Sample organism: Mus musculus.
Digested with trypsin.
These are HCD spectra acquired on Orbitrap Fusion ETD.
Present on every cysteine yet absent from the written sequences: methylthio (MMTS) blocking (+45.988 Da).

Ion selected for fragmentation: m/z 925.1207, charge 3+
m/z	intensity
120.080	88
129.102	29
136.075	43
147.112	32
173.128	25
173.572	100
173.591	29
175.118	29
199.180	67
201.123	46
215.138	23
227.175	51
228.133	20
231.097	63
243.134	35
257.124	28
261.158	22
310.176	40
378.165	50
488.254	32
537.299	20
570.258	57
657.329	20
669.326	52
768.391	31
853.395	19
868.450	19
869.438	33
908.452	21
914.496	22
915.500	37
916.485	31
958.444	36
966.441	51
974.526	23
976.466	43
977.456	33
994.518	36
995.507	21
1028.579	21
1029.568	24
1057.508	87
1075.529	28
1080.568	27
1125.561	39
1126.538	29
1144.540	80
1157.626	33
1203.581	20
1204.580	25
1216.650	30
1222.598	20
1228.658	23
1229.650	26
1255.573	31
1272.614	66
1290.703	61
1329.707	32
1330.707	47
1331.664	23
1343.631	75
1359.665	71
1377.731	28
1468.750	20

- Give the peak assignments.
  y1 (147.112), y2 (310.176), y4 (570.258), y5 (669.326), y6 (768.391), y7 (869.438), y9 (1057.508), y10 (1144.540), y11 (1272.614), y12 (1343.631), b2 (227.175), b9 (976.466), b10 (1075.529), b11 (1203.581), b12 (1331.664), y1-H2O (129.102), y8-H2O (908.452), y10-H2O (1126.538), y11-NH3 (1255.573), b9-H2O (958.444), a2 (199.180), TV-CO internal (173.128), TV internal (201.123), VQ internal (228.133), QQ internal (257.124), IF internal (261.158), Imm-F (120.080), Imm-Y (136.075), b11+i (1204.580)

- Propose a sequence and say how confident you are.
  LIFGVDDESVQQVAQSMGTVVMEYK
ID confidence: almost certain